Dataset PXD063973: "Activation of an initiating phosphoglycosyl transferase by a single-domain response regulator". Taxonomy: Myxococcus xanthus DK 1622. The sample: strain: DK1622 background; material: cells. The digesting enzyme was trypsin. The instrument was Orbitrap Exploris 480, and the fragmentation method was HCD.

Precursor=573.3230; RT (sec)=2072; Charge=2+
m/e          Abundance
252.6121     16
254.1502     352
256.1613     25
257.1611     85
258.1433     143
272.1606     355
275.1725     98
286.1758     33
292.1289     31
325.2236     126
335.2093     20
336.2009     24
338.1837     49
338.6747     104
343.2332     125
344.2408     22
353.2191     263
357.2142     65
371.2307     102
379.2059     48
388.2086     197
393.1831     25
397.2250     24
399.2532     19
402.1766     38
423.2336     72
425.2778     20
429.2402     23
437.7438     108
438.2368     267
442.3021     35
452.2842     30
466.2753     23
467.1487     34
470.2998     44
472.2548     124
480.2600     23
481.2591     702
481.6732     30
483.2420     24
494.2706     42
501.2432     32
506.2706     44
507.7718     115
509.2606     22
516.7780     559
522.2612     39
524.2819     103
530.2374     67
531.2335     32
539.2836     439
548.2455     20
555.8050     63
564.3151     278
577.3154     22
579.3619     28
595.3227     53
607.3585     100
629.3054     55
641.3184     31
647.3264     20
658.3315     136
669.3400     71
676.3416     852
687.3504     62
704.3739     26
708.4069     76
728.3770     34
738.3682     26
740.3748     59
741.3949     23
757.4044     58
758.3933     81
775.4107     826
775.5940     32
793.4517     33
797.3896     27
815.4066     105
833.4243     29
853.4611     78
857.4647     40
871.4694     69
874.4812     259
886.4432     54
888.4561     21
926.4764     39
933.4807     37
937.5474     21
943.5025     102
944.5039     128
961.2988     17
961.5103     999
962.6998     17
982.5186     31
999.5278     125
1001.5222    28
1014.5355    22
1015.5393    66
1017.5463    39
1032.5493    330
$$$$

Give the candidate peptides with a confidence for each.
LASVVHTYQK
Conf.: probable, 90%
Alternatives: none

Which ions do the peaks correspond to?
275.1725: y2
438.2368: y3
539.2836: y4
676.3416: y5
338.6747: y5^2
775.4107: y6
388.2086: y6^2
874.4812: y7
437.7438: y7^2
961.5103: y8
481.2591: y8^2
1032.5493: y9
516.7780: y9^2
272.1606: b3
371.2307: b4
470.2998: b5
607.3585: b6
708.4069: b7
871.4694: b8
999.5278: b9
257.1611: y2-H2O
258.1433: y2-NH3
522.2612: y4-NH3
658.3315: y5-H2O
757.4044: y6-H2O
379.2059: y6-H2O^2
943.5025: y8-H2O
472.2548: y8-H2O^2
1014.5355: y9-H2O
507.7718: y9-H2O^2
254.1502: b3-H2O
353.2191: b4-H2O
452.2842: b5-H2O
853.4611: b8-H2O
343.2332: a4
442.3021: a5
579.3619: a6
564.3151: precursor-H2O^2
286.1758: internal SVV
292.1289: internal YQ
336.2009: internal VVH
338.1837: internal VHT
357.2142: internal ASVV
402.1766: internal HTY
423.2336: internal SVVH
501.2432: internal VHTY
530.2374: internal HTYQ

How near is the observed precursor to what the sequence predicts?
Since the calculated m/z is 573.3193, the error works out to +6.4 ppm.